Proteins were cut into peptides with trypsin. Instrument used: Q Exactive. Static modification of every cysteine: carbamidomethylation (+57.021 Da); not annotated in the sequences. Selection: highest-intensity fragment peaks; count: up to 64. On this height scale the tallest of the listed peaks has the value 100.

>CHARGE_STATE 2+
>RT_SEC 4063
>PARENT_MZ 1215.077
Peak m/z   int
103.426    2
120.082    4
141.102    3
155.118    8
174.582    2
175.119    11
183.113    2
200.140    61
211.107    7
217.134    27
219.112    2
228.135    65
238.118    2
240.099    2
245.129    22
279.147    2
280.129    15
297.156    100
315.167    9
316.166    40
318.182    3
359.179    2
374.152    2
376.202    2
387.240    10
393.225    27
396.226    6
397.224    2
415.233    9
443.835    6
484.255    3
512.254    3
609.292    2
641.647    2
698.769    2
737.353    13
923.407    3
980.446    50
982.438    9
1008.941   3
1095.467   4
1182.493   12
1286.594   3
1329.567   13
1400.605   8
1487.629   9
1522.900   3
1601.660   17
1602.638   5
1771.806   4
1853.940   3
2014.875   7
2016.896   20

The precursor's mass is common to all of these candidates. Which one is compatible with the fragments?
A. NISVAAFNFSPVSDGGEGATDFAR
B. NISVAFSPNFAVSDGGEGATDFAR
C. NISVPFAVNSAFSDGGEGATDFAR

Pick C, NISVPFAVNSAFSDGGEGATDFAR. Ion matches (b and y): 10 for A, 10 for B and 15 for C.

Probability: 99%
Peak assignments:
m/z 175.119: y1
m/z 393.225: y3
m/z 609.292: y5
m/z 737.353: y7
m/z 923.407: y9
m/z 980.446: y10
m/z 1095.467: y11
m/z 1182.493: y12
m/z 1329.567: y13
m/z 1400.605: y14
m/z 1487.629: y15
m/z 1601.660: y16
m/z 1771.806: y18
m/z 228.135: b2
m/z 315.167: b3
m/z 376.202: y3-NH3
m/z 211.107: b2-NH3
m/z 297.156: b3-H2O
m/z 396.226: b4-H2O
m/z 200.140: a2
m/z 217.134: PF-CO internal
m/z 219.112: FA internal
m/z 245.129: PF internal
m/z 316.166: PFA internal
m/z 318.182: FAV internal
m/z 415.233: VPFA internal
m/z 120.082: Imm-F